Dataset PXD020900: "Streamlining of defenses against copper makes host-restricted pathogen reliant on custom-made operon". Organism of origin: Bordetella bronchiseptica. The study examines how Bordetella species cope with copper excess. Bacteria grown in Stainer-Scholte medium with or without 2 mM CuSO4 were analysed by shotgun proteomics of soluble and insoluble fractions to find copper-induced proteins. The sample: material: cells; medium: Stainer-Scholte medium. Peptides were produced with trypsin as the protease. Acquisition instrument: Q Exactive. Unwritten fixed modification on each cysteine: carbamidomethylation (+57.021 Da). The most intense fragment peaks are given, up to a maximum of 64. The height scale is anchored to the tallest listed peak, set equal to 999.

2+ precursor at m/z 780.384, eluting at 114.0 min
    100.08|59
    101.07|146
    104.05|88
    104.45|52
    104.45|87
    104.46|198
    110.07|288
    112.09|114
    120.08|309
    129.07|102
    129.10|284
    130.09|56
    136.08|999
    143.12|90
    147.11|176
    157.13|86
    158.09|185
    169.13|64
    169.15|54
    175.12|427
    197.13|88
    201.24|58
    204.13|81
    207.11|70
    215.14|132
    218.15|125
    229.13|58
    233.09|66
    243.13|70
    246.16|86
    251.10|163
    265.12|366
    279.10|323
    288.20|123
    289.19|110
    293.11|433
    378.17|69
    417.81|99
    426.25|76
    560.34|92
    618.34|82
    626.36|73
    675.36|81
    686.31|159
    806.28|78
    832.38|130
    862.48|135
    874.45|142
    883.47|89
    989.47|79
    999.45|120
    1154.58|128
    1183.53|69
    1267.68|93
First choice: [+27.9949]-TIGRDDQQGPFAAR [65%]
Observed mass: 1558.753 Da
What each peak is: 101.07 -> immonium Q, 112.09 -> immonium R-NH3, 120.08 -> immonium F, 158.09 -> y_1-NH3, 175.12 -> y_1, 215.14 -> a_2, 229.13 -> y_2-NH3, 243.13 -> b_2, 246.16 -> y_2, 618.34 -> y_6, 686.31 -> b_6, 874.45 -> y_8, 989.47 -> y_9, 999.45 -> b_9